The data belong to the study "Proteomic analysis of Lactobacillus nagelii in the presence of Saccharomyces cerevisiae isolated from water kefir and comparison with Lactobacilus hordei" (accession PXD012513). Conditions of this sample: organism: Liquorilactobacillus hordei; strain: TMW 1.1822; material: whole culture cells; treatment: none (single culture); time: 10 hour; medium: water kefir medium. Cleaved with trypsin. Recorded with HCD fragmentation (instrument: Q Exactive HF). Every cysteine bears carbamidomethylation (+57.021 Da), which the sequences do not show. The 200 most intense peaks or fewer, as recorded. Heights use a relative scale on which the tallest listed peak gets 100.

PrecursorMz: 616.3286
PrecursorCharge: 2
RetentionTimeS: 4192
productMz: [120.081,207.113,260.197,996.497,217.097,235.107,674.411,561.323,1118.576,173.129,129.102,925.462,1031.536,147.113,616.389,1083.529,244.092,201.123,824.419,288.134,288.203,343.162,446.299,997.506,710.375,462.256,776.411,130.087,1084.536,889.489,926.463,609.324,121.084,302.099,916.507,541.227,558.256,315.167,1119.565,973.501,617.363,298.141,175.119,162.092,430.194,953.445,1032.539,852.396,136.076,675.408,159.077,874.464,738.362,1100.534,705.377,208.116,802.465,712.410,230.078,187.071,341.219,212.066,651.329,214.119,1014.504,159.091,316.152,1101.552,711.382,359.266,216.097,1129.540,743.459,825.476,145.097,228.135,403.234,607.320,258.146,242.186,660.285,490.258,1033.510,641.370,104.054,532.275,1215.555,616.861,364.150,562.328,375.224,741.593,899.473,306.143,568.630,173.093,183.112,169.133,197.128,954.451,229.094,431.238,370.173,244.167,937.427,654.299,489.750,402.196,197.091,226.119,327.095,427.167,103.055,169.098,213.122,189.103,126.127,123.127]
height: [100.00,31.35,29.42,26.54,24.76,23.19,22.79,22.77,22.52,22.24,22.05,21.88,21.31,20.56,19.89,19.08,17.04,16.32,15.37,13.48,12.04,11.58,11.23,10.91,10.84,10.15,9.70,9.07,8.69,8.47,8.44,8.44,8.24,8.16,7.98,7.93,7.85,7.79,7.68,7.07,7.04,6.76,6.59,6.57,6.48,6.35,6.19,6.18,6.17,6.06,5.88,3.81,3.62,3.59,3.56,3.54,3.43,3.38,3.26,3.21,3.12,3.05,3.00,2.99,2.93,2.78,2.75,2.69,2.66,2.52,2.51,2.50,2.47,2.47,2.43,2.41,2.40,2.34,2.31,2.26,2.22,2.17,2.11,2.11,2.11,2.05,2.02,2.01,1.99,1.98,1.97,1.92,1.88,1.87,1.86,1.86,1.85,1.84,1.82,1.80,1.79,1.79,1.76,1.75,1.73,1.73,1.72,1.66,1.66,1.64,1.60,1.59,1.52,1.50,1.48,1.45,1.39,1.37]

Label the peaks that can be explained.
y1 +K (147.113), y2 +L (260.197), y3 +V (359.266), y4 +S (446.299), y5 +D (561.323), y6 +I (674.411), y7 +Q (802.465), y8 +N (916.507), y9 +D (1031.536), y10 +S (1118.576), b2 +LS (201.123), b3 +D (316.152), b4 +N (430.194), b5 +Q (558.256), y1-H2O (129.102), y1-NH3 (130.087), y2-H2O (242.186), y8-NH3 (899.473), y9-NH3 (1014.504), y10-NH3 (1101.552), b2-H2O (183.112), b3-H2O (298.141), b5-NH3 (541.227), b6-NH3 (654.299), a2 (173.129), a4 (402.196), prec-H2O 2+ (607.320), y5 isotope (562.328), y6 isotope (675.408), y9 isotope (1032.539)

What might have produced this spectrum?
LSDNQIDSVLK (prob. 99%)

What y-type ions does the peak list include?
y1, y2, y3, y4, y5, y6, y7, y8, y9 and y10.

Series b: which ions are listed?
b2, b3, b4 and b5.

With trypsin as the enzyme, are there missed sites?
Zero.